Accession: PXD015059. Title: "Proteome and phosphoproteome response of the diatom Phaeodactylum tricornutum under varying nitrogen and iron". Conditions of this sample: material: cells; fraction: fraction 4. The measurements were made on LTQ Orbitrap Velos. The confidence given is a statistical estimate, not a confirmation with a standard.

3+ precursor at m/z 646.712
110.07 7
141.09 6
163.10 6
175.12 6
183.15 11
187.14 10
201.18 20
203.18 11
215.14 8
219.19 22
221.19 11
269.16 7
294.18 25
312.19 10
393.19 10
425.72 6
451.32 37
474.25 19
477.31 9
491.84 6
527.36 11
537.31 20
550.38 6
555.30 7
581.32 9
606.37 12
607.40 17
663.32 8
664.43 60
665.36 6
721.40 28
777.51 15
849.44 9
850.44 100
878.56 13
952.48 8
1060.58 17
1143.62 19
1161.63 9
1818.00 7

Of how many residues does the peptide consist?
Residue count: 13.

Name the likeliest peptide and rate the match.
[iTRAQ8plex]-STLDEPITLGGVK[iTRAQ8plex] (prob. 99%)

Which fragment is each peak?
451.32 (y1 +K[iTRAQ8plex]); 550.38 (y2 +V); 607.40 (y3 +G); 664.43 (y4 +G); 777.51 (y5 +L); 878.56 (y6 +T); 606.37 (b3 +[iTRAQ8plex]-STL); 721.40 (b4 +D); 850.44 (b5 +E); 1060.58 (b7 +PI); 1161.63 (b8 +T); 1143.62 (b8-H2O); 187.14 (int TL-CO); 215.14 (int TL); 294.18 (int PIT-H2O); 312.19 (int PIT)

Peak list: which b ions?
b3, b4, b5, b7 and b8.

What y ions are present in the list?
y1, y2, y3, y4, y5 and y6.

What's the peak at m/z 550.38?
The identity of the m/z 550.38 peak is y2: the last 2 residues (VK), charge 1+.